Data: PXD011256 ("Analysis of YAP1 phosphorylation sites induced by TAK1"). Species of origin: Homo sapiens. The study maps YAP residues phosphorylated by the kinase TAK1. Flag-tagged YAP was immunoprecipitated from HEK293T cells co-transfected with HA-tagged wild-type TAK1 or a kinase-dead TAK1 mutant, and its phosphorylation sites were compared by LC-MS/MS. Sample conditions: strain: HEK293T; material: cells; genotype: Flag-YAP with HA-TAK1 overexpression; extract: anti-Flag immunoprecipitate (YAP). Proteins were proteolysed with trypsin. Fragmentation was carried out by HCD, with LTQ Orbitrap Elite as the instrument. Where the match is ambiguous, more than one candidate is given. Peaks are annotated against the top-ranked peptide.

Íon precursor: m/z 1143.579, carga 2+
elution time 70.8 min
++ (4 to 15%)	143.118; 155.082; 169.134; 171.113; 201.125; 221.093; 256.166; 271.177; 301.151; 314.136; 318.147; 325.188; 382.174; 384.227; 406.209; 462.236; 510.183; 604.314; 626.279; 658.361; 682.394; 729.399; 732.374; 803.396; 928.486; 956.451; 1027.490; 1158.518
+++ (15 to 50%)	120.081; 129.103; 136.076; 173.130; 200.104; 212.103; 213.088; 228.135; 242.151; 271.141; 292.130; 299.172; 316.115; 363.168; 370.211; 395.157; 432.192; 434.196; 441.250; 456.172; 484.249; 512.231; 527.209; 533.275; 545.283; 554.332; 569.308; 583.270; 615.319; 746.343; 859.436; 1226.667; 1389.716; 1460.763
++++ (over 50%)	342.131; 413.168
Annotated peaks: 129.103 is y1-H2O; 136.076 is Imm-Y; 173.130 is a2; 201.125 is b2; 301.151 is y3; 432.192 is y4; 545.283 is y5; 658.361 is y6; 729.399 is y7; 928.486 is y9; 1226.667 is y13; 1389.716 is y14; 1460.763 is y15
Leading candidate: SINPDEAVAYGAAVQAAILMGD[Dehydrated]K
Probability: 0.30
Measured neutral mass: 2285.143 Da